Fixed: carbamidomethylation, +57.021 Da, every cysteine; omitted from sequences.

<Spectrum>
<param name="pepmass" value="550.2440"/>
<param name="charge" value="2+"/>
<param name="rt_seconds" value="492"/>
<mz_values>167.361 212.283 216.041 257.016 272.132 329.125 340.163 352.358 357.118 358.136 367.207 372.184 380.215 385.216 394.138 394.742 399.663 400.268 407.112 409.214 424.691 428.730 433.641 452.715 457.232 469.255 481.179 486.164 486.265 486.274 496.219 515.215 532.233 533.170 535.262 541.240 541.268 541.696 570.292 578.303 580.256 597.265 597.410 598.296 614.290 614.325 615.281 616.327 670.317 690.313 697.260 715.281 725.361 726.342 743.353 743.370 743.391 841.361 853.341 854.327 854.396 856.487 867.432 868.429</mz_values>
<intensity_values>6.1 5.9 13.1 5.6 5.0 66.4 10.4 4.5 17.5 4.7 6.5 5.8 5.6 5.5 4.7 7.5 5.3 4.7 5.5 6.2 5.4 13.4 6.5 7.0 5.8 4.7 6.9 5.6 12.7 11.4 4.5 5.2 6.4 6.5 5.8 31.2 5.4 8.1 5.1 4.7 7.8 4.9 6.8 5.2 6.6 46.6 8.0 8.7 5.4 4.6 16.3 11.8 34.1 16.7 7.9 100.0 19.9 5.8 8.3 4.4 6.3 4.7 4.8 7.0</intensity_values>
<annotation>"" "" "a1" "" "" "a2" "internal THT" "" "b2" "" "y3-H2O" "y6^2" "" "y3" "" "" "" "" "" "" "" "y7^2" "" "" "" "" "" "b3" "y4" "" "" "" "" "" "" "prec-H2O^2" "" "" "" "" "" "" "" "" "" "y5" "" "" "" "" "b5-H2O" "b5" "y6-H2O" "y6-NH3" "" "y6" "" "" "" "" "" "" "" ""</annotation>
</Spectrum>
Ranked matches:
  Y[Phospho]IEQTHTK (near certain, 99%)
Chemical formula: C45H71N12O18P
Bonds covered: 5 of 7
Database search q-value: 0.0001
Protein match: DNA endonuclease RBBP8 (RBBP8, Q99708)
Protein positions: 186-193
Organism: Homo sapiens
Order not shown by the fragments: H6-K8

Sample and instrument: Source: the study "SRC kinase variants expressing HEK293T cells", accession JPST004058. The sample was sourced from Homo sapiens. The digestion used trypsin.